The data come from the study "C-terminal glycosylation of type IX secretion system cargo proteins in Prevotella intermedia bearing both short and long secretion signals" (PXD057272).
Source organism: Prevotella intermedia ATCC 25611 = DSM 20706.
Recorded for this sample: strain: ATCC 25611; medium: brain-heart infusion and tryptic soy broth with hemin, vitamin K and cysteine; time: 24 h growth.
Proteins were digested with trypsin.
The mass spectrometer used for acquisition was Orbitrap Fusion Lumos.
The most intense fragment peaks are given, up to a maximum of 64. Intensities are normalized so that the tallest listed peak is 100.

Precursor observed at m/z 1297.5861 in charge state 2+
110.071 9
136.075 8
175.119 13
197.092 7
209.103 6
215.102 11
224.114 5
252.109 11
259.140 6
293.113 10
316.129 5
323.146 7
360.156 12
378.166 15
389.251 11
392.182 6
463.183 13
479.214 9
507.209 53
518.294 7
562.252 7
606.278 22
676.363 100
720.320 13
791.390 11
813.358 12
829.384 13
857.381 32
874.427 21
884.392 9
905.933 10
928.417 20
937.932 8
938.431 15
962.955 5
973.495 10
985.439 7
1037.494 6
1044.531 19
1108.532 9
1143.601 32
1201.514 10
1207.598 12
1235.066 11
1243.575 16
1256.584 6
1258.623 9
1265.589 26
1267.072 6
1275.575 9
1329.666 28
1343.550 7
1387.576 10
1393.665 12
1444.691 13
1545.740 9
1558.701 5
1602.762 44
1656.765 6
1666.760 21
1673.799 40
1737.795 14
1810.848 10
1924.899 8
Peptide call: [Delta:H(2)C(2)]-ASYEVNHTGTDADVAVM[Oxidation]DGTELTR (doubtful, 35%)
Measured neutral mass: 2593.158 Da
Interpreted peaks:
110.071 9 imm. H
136.075 8 imm. Y
175.119 13 y1
197.092 7 n/a
209.103 6 n/a
215.102 11 n/a
224.114 5 n/a
252.109 11 n/a
259.140 6 y2-17
293.113 10 n/a
316.129 5 n/a
323.146 7 n/a
360.156 12 n/a
378.166 15 n/a
389.251 11 y3
392.182 6 int YEV
463.183 13 n/a
479.214 9 int SYEV
507.209 53 n/a
518.294 7 y4
562.252 7 n/a
606.278 22 n/a
676.363 100 y6
720.320 13 n/a
791.390 11 y7
813.358 12 n/a
829.384 13 n/a
857.381 32 n/a
874.427 21 y8-64
884.392 9 n/a
905.933 10 n/a
928.417 20 b8
937.932 8 n/a
938.431 15 y8
962.955 5 n/a
973.495 10 y9-64
985.439 7 b9
1037.494 6 y9
1044.531 19 y10-64
1108.532 9 y10
1143.601 32 y11-64
1201.514 10 b11
1207.598 12 y11
1235.066 11 n/a
1243.575 16 n/a
1256.584 6 n/a
1258.623 9 y12-64
1265.589 26 parent-64^2
1267.072 6 n/a
1275.575 9 n/a
1329.666 28 y13-64
1343.550 7 n/a
1387.576 10 b13
1393.665 12 y13
1444.691 13 y14-64
1545.740 9 y15-64
1558.701 5 n/a
1602.762 44 y16-64
1656.765 6 b16
1666.760 21 y16
1673.799 40 n/a
1737.795 14 n/a
1810.848 10 n/a
1924.899 8 n/a